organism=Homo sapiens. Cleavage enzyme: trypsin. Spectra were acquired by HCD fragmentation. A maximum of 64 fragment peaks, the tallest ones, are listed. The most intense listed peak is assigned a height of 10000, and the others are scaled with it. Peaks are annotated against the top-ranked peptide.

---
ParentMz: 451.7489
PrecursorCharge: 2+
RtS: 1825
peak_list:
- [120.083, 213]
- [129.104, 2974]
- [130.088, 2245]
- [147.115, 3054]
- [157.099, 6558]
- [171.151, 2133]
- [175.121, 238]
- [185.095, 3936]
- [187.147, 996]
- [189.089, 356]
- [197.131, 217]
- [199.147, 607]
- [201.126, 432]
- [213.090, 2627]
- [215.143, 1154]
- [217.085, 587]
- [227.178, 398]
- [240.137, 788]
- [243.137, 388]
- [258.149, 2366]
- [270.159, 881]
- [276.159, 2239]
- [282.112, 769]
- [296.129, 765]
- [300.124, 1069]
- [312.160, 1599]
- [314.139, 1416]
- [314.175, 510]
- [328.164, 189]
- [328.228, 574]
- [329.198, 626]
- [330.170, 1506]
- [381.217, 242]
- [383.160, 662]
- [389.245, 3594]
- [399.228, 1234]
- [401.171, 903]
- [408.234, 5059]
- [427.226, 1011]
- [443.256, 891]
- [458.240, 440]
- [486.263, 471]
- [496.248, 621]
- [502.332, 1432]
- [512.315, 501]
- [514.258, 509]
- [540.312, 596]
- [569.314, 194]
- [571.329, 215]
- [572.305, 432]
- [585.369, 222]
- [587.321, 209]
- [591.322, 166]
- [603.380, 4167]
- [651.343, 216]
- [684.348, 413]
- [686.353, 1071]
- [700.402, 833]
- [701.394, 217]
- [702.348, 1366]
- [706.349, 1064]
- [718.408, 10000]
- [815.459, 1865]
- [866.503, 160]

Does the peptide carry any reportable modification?
Yes, as follows: deamidation on Q7.

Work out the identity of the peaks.
718.408: y6, 157.099: a2, 408.234: y7++, 603.380: y5, 185.095: b2, 389.245: y3, 147.115: y1, 129.104: y1-H2O, 213.090: internal-PD, 258.149: y2-H2O, 130.088: y1-NH3, 276.159: y2, 815.459: y7, 312.160: internal-DTI-H2O, 330.170: internal-DTI, 502.332: y4, 314.139: internal-PDT, 399.228: y7-H2O++, 215.143: internal-TI, 300.124: b3, 427.226: internal-PDTI, 187.147: internal-TI-CO, 401.171: b4, 443.256: internal-DTIL, 700.402: y6-H2O, 282.112: b3-H2O, 296.129: internal-PDT-H2O, 383.160: b4-H2O, 496.248: b5-H2O, 540.312: internal-PDTIL, 217.085: internal-DT, 328.228: internal-TIL, 514.258: b5, 486.263: a5, 227.178: internal-IL, 243.137: internal-LQ[+0.9840], 189.089: internal-DT-CO, 585.369: y5-H2O, 197.131: internal-TI-H2O

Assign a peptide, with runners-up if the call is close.
SPDTILQ[+0.9840]K
P(correct): 0.99

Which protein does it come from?
Eukaryotic translation initiation factor 2 subunit 2 (EIF2S2, P20042), residues 286 to 293.

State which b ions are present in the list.
b2, b3, b4 and b5.